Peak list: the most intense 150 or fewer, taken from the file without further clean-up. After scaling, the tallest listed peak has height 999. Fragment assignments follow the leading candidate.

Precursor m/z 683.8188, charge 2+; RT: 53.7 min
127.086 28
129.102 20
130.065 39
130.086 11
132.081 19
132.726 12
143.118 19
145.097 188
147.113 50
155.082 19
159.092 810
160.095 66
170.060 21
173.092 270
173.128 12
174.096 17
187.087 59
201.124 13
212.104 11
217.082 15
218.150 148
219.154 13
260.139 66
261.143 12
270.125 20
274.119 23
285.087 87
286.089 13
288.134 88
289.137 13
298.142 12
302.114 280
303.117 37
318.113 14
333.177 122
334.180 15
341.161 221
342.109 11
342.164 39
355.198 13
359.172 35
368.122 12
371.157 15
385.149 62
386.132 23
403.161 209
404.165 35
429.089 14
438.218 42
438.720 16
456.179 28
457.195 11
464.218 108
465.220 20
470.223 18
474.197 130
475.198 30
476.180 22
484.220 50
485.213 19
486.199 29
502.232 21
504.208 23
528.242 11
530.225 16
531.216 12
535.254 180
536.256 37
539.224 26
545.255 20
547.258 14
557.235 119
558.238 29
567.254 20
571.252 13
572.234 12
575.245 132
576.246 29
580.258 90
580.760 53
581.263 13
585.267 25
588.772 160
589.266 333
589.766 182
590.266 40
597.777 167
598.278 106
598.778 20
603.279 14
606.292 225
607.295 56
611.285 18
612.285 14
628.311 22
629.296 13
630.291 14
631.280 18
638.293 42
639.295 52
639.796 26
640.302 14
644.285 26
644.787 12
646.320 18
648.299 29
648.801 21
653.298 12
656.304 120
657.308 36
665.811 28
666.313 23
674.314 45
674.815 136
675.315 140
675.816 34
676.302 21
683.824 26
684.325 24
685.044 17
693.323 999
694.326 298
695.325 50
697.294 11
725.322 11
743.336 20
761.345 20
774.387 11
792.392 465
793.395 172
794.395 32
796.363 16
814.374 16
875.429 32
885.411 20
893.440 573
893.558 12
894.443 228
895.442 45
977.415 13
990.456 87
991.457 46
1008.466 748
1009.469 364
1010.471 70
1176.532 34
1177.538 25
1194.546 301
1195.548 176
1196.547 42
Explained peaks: {"147.113": "y1", "218.150": "y2", "333.177": "y3", "464.218": "y4", "535.254": "y5", "606.292": "y6", "693.323": "y7", "792.392": "y8", "893.440": "y9", "1008.466": "y10", "1194.546": "y11", "597.777": "y11++", "648.299": "y12++", "173.092": "b2", "359.172": "b3", "474.197": "b4", "575.245": "b5", "674.314": "b6", "761.345": "b7", "129.102": "y1-H2O", "130.086": "y1-NH3", "201.124": "y2-NH3", "589.266": "y6-NH3", "676.302": "y7-NH3", "774.387": "y8-H2O", "875.429": "y9-H2O", "438.218": "y9-H2O++", "990.456": "y10-H2O", "1176.532": "y11-H2O", "588.772": "y11-H2O++", "639.295": "y12-H2O++", "155.082": "b2-H2O", "341.161": "b3-H2O", "557.235": "b5-H2O", "656.304": "b6-H2O", "743.336": "b7-H2O", "814.374": "b8-H2O", "885.411": "b9-H2O", "145.097": "a2", "646.320": "a6", "674.815": "prec-H2O++", "683.824": "prec++", "217.082": "int DT", "260.139": "int TW-CO", "270.125": "int TW-H2O", "274.119": "int WD-CO", "288.134": "int TW", "302.114": "int WD", "318.113": "int AMD", "385.149": "int TWD-H2O", "403.161": "int TWD", "502.232": "int WDTV", "504.208": "int TWDT", "159.092": "immonium W", "160.095": "immonium W isotope", "174.096": "b2 isotope", "219.154": "y2 isotope", "261.143": "int TW-CO isotope", "289.137": "int TW isotope", "303.117": "int WD isotope", "334.180": "y3 isotope", "342.164": "b3-H2O isotope", "404.165": "int TWD isotope", "438.720": "y9-H2O++ isotope", "465.220": "y4 isotope", "475.198": "b4 isotope", "536.256": "y5 isotope", "558.238": "b5-H2O isotope", "576.246": "b5 isotope", "590.266": "y6-NH3 isotope", "598.278": "y11++ isotope", "598.778": "y11++ 2nd isotope", "607.295": "y6 isotope", "639.796": "y12-H2O++ isotope", "640.302": "y12-H2O++ 2nd isotope", "648.801": "y12++ isotope", "657.308": "b6-H2O isotope", "675.315": "prec-H2O++ isotope", "675.816": "prec-H2O++ 2nd isotope", "684.325": "prec++ isotope", "694.326": "y7 isotope", "695.325": "y7 2nd isotope", "793.395": "y8 isotope", "794.395": "y8 2nd isotope", "894.443": "y9 isotope", "895.442": "y9 2nd isotope", "991.457": "y10-H2O isotope", "1009.469": "y10 isotope", "1010.471": "y10 2nd isotope", "1177.538": "y11-H2O isotope", "1195.548": "y11 isotope", "1196.547": "y11 2nd isotope"}
Top candidate: ATWDTVSAAMDAK
Chance of being right: 0.99
Could also be: none close
Elemental formula: C58H91N15O21S | Bond coverage: 12 of 12 | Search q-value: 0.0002 | From protein: Uncharacterized J domain-containing protein C4H3.01 (SPAC4H3.01, Q10209) | Protein positions: 263-275

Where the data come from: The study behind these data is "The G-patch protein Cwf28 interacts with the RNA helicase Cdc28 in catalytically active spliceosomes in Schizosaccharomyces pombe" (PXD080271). Taxon: Schizosaccharomyces pombe. Sample conditions: strain: h- cwf28-TAP::KanMX4; genotype: Cwf28 C-terminally TAP-tagged; material: tandem affinity purification eluate from cells; treatment: bait: Cwf28-TAP; medium: YE + 5S, 32 °C; extract: tandem affinity purification, tryptic digest. Proteins were cut into peptides with trypsin. Instrument: LTQ Orbitrap Elite, HCD.